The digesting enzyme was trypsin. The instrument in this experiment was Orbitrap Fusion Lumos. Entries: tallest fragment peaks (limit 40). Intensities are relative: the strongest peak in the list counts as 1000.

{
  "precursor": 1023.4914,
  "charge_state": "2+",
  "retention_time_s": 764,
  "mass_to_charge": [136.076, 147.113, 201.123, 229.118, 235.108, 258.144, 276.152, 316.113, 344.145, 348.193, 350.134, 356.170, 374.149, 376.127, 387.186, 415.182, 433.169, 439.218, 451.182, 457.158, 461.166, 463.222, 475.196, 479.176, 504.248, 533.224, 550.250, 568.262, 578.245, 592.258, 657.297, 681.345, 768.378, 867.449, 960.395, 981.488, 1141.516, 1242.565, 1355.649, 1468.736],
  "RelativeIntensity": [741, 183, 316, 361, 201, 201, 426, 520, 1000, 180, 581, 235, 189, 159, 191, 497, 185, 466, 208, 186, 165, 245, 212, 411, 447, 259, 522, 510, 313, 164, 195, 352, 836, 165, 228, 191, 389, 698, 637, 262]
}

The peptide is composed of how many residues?
A total of 17 residues.

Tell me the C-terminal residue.
Lysine, K.

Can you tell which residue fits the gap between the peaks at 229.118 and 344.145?
The peaks are 115.027 apart, matching aspartate (D) with residue mass 115.027.

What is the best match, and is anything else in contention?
{"VEDAYILTC[+57.0215]NVSLEYEK": "very strong"}

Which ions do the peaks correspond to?
136.076 [Y immonium], 147.113 [y1], 201.123 [a2], 229.118 [b2], 235.108 [int. AY], 258.144 [y2-18], 276.152 [y2], 316.113 [int. EDA], 344.145 [b3], 348.193 [int. AYI], 350.134 [int. DAY], 374.149 [int. C[+57.0215]NV], 376.127 [int. TC[+57.0215]N], 387.186 [a4], 415.182 [b4], 439.218 [y3], 463.222 [int. DAYI], 475.196 [int. TC[+57.0215]NV], 479.176 [int. EDAY], 550.250 [y4-18], 568.262 [y4], 578.245 [b5], 681.345 [y5], 768.378 [y6], 867.449 [y7], 981.488 [y8], 1141.516 [y9], 1242.565 [y10], 1355.649 [y11], 1468.736 [y12]